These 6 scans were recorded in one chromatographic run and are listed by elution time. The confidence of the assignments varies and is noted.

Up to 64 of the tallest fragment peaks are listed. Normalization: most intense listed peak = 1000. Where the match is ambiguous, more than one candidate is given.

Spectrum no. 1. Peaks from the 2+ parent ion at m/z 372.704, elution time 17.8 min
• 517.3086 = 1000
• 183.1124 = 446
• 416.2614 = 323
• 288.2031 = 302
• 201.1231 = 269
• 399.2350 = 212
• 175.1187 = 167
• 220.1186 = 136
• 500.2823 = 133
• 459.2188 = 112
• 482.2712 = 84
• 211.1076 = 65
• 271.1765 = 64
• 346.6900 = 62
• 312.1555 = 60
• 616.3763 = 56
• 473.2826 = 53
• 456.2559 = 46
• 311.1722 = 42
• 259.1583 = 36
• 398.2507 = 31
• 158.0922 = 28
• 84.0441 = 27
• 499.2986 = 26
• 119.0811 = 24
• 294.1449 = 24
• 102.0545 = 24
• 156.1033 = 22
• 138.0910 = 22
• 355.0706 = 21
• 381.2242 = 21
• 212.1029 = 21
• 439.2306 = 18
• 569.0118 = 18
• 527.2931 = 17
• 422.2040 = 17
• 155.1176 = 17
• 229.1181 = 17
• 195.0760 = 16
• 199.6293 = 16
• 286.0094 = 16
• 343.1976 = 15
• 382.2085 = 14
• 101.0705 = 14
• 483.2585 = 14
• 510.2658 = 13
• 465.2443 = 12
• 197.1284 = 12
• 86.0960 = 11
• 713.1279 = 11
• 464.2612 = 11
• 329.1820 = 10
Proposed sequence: unknown
Measured neutral mass: 743.393 Da

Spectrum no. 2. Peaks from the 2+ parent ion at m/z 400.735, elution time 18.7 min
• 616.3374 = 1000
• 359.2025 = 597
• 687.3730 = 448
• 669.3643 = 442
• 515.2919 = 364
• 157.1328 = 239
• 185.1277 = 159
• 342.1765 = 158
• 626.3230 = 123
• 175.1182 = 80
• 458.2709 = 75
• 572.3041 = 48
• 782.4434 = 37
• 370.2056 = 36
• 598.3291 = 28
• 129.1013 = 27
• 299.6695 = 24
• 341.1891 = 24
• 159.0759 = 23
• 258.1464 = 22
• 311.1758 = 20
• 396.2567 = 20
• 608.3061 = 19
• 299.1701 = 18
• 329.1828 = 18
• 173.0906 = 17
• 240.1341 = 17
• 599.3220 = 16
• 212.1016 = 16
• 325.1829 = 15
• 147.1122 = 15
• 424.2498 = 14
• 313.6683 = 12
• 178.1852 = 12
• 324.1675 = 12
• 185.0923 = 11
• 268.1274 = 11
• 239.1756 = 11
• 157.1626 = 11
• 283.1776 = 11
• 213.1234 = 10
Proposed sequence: no confident match
Measured neutral mass: 799.455 Da

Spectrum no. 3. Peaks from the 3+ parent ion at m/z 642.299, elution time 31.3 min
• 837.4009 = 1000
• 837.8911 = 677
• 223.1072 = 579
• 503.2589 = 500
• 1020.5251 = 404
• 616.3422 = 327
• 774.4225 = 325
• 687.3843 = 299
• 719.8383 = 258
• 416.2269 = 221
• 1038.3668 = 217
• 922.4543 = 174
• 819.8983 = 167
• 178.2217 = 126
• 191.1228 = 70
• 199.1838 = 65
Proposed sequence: SNM[+15.9949]HFSSSSGLSALSPSGR
Estimated probability: 0.90
Matched intensity: 31%
Measured neutral mass: 1923.875 Da
Ions assigned:
416.2269: y4
503.2589: y5
616.3422: y6
687.3843: y7
774.4225: y8

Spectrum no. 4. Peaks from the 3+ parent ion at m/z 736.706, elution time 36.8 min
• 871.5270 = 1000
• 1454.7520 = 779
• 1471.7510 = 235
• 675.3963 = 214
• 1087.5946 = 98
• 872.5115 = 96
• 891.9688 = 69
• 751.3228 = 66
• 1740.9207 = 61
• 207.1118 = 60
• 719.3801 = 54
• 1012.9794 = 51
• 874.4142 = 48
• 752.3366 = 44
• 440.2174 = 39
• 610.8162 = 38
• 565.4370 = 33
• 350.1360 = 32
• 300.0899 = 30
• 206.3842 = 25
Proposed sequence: unidentified
Measured neutral mass: 2207.096 Da

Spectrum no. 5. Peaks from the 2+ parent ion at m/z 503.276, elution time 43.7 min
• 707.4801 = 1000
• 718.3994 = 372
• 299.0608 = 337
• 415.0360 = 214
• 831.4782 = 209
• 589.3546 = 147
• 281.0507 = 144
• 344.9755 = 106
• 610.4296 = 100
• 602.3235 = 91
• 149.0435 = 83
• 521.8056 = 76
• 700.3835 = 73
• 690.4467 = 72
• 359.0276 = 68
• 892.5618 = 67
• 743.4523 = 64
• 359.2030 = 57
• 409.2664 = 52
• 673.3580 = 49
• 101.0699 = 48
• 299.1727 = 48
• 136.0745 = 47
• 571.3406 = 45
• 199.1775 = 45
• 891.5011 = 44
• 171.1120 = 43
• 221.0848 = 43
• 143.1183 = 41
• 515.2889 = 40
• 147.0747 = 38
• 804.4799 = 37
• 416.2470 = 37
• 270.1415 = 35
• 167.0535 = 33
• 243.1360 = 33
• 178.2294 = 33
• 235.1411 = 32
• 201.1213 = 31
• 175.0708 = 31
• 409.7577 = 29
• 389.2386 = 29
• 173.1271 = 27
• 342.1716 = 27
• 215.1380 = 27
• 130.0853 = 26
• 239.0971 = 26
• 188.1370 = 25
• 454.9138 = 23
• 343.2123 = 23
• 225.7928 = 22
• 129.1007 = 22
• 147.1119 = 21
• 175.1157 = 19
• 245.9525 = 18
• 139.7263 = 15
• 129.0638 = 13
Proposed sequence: SSIESLIEK
Estimated probability: 0.80
Measured neutral mass: 1004.537 Da
Ions assigned:
147.1119: y1
389.2386: y3
589.3546: y5
718.3994: y6
831.4782: y7
416.2470: y7++
175.0708: b2
129.1007: y1-H2O
130.0853: y1-NH3
571.3406: y5-H2O
700.3835: y6-H2O
270.1415: b3-H2O
147.0747: a2

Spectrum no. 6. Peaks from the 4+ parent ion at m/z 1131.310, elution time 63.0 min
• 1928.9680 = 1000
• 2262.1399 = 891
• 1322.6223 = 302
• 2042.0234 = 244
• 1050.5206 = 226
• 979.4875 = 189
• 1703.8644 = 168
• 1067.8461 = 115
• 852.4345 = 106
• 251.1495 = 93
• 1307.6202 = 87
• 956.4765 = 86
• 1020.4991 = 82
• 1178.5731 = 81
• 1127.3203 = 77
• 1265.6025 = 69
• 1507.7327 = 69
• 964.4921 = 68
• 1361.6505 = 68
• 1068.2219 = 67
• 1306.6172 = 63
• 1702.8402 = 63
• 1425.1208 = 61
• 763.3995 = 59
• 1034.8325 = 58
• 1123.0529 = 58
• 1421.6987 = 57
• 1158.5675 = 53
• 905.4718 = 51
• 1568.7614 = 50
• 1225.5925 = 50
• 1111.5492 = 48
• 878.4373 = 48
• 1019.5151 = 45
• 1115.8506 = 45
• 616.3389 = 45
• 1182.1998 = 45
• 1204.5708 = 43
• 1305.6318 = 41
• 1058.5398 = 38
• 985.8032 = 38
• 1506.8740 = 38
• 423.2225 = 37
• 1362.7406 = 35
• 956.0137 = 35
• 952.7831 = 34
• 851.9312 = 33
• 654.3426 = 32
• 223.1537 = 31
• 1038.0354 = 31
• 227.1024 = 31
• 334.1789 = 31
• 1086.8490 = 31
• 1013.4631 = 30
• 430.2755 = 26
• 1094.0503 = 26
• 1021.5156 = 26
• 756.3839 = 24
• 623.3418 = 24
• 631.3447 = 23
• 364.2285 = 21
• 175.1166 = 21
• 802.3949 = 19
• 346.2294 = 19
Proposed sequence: unidentified
Measured neutral mass: 4521.211 Da

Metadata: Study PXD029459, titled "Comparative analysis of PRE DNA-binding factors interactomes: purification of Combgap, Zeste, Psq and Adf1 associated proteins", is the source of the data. The sample was prepared from Drosophila melanogaster. Conditions of this sample: strain: S2 cells; material: nuclear extract; extract: immunoprecipitation eluate. Enzymatic digestion was performed using trypsin. Tandem mass spectra were obtained on Orbitrap Fusion Lumos.